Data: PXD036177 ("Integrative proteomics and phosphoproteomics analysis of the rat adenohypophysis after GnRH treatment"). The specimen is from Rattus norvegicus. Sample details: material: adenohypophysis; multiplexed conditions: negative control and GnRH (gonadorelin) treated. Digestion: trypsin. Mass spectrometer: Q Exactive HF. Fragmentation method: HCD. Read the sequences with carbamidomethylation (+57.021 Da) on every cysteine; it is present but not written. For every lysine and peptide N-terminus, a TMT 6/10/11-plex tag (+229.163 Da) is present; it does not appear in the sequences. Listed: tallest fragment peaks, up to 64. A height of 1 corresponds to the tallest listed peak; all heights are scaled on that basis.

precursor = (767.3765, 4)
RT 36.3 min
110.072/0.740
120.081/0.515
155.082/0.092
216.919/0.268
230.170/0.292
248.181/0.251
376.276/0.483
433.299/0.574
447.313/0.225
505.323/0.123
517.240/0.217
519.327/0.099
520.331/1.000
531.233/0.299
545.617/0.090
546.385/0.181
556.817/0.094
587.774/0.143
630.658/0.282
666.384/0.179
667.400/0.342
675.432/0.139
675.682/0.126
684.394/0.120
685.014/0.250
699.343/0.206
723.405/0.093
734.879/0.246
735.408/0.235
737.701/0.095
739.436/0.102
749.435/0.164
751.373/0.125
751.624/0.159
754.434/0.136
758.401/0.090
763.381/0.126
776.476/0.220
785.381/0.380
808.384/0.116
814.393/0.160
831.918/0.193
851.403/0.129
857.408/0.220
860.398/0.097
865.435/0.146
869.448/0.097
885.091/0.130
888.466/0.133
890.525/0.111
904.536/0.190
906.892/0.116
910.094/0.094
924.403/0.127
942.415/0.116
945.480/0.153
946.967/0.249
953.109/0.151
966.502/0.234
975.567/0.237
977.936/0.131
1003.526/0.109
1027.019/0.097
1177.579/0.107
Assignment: SEM(+15.99)EMAHLYSLCDAAHAQTEVAK, 60%; SEMEM(+15.99)AHLYSLCDAAHAQTEVAK, 35%
The fragments leave the site open.
Organism: Rattus norvegicus; Neutral mass: 3065.477 Da
Fragment annotation, assuming the first:
m/z 110.072: Imm-H
m/z 230.170: tag ion
m/z 376.276: y1
m/z 447.313: y2
m/z 531.233: b7^2
m/z 546.385: y3
m/z 556.817: y8^2
m/z 587.774: b8^2
m/z 675.432: y4
m/z 751.373: p-CH4SO^4
m/z 751.624: p-CH4SO^4+i
m/z 776.476: y5
m/z 860.398: b6-CH4SO
m/z 865.435: y14^2
m/z 904.536: y6
m/z 906.892: b13^2
m/z 924.403: b6
m/z 942.415: b14^2
m/z 946.967: y15^2
m/z 975.567: y7
m/z 977.936: b15^2
m/z 1003.526: y16^2